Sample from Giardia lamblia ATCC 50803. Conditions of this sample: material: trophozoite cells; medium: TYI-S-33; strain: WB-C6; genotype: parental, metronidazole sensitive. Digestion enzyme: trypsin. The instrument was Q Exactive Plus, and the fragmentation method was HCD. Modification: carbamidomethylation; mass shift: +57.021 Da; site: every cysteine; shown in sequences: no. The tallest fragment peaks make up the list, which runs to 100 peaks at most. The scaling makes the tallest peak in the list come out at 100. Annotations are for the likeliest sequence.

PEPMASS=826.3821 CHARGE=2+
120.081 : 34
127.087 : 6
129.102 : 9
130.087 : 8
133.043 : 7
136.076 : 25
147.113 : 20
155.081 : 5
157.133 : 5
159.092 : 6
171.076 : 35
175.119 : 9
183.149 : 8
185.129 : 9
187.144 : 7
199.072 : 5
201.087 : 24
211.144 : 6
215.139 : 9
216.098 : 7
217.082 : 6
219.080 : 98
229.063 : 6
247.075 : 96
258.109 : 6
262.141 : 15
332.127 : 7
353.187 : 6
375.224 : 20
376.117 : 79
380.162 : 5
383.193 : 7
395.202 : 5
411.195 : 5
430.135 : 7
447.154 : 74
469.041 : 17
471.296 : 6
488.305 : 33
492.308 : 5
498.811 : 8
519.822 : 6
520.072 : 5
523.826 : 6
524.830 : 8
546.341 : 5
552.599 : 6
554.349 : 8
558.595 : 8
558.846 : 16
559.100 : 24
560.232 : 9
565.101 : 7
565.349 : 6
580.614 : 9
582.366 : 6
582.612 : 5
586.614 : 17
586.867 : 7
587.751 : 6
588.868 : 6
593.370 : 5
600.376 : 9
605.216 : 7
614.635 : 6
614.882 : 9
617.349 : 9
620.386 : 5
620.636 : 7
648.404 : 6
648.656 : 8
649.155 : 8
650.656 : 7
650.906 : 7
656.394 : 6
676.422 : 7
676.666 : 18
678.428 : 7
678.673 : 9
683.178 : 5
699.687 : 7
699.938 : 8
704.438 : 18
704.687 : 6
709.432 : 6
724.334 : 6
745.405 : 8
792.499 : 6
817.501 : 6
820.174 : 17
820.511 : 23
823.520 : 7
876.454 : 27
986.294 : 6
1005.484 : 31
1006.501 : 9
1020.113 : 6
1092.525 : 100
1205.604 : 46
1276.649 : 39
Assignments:
129.10: y1-H2O+
130.09: y1-NH3+
147.11: y1+
157.13: int(AL-CO)
185.13: int(AL)
199.07: int(SE-H2O)
201.09: int(EA)
217.08: int(SE)
219.08: a2+
229.06: b2-H2O+
247.08: b2+
258.11: int(QE)
262.14: y2+
332.13: int(MEA)
375.22: y3+
376.12: b3+
447.15: b4+
488.31: y4+
560.23: b5+
617.35: y5+
745.41: y6+
876.45: y7+
1005.48: y8+
1092.53: y9+
1205.60: y10+
1276.65: y11+
Potential peptides: {"DMEALSEMQELLDK": "confident, 99%"}
Elemental formula: C68H114N16O27S2 | Mass error: +1.0 ppm | Cleavages seen: 12 of 13 | Protein: Uncharacterized protein (GL50803_0014963, A8B519) | Species: Giardia intestinalis